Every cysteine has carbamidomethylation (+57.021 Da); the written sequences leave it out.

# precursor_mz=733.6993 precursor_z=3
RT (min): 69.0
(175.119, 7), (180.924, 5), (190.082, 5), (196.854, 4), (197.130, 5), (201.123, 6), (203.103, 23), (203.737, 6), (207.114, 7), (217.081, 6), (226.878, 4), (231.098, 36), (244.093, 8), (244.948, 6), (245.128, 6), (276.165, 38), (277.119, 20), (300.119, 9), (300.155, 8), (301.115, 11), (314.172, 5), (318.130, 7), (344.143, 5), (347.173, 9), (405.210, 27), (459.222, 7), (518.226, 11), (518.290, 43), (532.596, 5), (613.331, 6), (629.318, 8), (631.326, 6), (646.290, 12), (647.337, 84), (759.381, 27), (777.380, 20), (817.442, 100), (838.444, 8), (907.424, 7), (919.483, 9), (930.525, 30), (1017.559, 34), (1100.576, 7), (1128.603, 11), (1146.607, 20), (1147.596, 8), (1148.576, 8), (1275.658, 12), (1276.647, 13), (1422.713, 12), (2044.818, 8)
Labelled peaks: y1 at 175.119, y2 at 276.165, y3 at 405.210, y4 at 518.290, y5 at 647.337, y6 at 817.442, y7 at 930.525, y8 at 1017.559, y9 at 1146.607, y11 at 1422.713, b2 at 231.098, b3 at 318.130, b7 at 777.380, b3-H2O at 300.119, b5-H2O at 518.226, b6-H2O at 646.290, b8-NH3 at 907.424, a2 at 203.103, internal SL at 201.123, internal ES at 217.081, internal FE at 277.119, internal K(ac)E at 300.155, internal FAQ at 347.173
Leading candidate: TESFAQLFEESLK(ac)EIETR (almost certain)
Modifications: acetylation on K13
Mass error: +0.8 ppm
Intensity explained: 72%

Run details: The proteins underwent trypsin digestion. The data were collected using HCD fragmentation.